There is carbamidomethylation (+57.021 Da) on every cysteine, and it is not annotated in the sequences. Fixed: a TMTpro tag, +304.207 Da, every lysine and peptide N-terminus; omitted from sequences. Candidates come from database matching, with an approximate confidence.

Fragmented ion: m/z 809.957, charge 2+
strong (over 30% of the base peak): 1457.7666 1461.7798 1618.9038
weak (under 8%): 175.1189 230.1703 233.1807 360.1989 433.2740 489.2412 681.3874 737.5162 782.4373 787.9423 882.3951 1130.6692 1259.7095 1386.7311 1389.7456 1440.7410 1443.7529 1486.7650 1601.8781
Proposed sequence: KYTEEQGR
Estimated confidence: 0.90
Chemical formula: C58[13C]14H117N15[15N]4O22; Theoretical neutral mass: 1617.8972 Da; Explained intensity: 48%; Bond coverage: 4 of 7; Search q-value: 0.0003; Residues the ladder does not order: Y2-E4, Q6-G7
Fragment annotation:
* 175.1189 = y1
* 360.1989 = y3
* 489.2412 = y4
* 882.3951 = y7
* 737.5162 = b1
* 1130.6692 = b4
* 1259.7095 = b5
* 1618.9038 = precursor

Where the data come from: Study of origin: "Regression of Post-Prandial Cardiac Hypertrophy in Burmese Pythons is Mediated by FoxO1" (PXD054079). The material is from Python bivittatus. The sample: material: heart ventricle tissue; mixed: pooled feeding timepoints (TMT multiplex). Protein digestion was performed with trypsin. Acquisition instrument: Q Exactive HF-X. Fragment peaks have been charge-reduced to 1+ wherever their charge could be determined.